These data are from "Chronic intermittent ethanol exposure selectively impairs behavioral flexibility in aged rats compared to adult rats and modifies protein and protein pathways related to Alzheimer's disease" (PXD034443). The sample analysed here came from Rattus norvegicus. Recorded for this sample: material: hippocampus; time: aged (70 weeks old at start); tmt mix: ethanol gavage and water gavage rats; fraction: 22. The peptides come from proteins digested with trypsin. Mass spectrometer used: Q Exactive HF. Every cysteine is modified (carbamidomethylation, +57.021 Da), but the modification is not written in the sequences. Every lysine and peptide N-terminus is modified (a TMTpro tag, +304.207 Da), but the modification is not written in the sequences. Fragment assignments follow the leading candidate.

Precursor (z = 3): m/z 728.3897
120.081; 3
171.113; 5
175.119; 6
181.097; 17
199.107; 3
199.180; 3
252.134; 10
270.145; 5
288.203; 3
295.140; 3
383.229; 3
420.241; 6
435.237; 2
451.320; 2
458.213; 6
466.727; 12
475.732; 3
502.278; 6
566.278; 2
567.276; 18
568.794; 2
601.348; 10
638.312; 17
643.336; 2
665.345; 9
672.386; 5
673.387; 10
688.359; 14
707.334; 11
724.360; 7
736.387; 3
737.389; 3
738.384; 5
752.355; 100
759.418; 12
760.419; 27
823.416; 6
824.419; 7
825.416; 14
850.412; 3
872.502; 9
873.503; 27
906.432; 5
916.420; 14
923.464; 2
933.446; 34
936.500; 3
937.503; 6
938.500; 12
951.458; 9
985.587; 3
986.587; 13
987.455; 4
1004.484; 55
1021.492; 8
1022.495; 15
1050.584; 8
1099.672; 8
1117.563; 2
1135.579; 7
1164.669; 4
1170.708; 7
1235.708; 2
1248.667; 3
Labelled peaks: {"y1": 175.12, "y2": 288.20, "y3": 435.24, "y4": 566.28, "y5": 665.35, "y6": 736.39, "y7": 823.42, "y8": 936.50, "b1": 420.24, "b2": 567.28, "b3": 638.31, "b4": 752.36, "b7": 1021.49, "y4-CH4SO": 502.28, "y5-CH4SO": 601.35, "y6-CH4SO": 672.39, "y7-CH4SO": 759.42, "y8-CH4SO": 872.50, "y9-CH4SO": 985.59, "b4-CH4SO": 688.36, "a4": 724.36, "int(AV)": 171.11, "int(PT-H2O)": 181.10, "int(PT)": 199.11, "int(PTA-H2O)": 252.13, "int(PTA)": 270.15, "int(PTAL)": 383.23}
Peptide: DM(+15.99)ANPTALLLSAVMM(+15.99)LR
Confidence: 0.95
Other contenders: DM(+15.99)ANPTALLLSAVM(+15.99)MLR (prob. 0.05)
Chemical formula: C87[13C]7H164N22[15N]2O28S3; Error: -0.5 ppm; Intensity explained: 45%; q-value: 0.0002; Protein match: Isocitrate dehydrogenase [NAD] subunit alpha, mitochondrial (Idh3a, Q99NA5); Species: Rattus norvegicus; Observed mass: 2182.147 Da